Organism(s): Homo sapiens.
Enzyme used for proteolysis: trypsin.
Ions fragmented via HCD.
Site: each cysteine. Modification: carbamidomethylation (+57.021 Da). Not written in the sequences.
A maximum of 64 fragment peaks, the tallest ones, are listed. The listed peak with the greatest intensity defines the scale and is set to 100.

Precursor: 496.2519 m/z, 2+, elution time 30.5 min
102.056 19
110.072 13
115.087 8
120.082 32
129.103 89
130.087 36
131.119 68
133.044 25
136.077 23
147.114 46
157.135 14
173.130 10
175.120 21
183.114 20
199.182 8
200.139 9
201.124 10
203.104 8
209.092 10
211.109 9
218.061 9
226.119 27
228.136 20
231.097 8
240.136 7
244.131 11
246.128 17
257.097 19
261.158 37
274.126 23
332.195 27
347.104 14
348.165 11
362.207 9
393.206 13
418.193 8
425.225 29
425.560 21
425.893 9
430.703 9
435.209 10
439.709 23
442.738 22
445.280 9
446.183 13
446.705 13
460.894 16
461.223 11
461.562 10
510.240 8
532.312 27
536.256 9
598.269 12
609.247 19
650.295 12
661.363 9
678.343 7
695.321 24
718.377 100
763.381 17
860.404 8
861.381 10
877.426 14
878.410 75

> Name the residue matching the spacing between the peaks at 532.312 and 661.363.
For a gap of 129.051, the match is glutamine (Q) with deamidation, with residue mass 129.043.

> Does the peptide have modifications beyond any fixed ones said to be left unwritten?
Yes, deamidation on Q4.

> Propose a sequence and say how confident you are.
ICGQ(+0.98)SLANK (0.99)

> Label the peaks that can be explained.
y1-H2O = 129.10, y1-NH3 = 130.09, C(cam) immonium = 133.04, y1 = 147.11, y2-NH3 = 244.13, a2 = 246.13, y2 = 261.16, b2 = 274.13, y3 = 332.20, int(CGQ(+0.98)) = 347.10, y8-H2O++ = 430.70, y8++ = 439.71, y4 = 445.28, y5 = 532.31, y6 = 661.36, y7 = 718.38, y8-H2O = 860.40, y8-NH3 = 861.38, y8 = 878.41

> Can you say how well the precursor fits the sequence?
Using the theoretical m/z of 496.2475, one obtains an error of +8.9 ppm.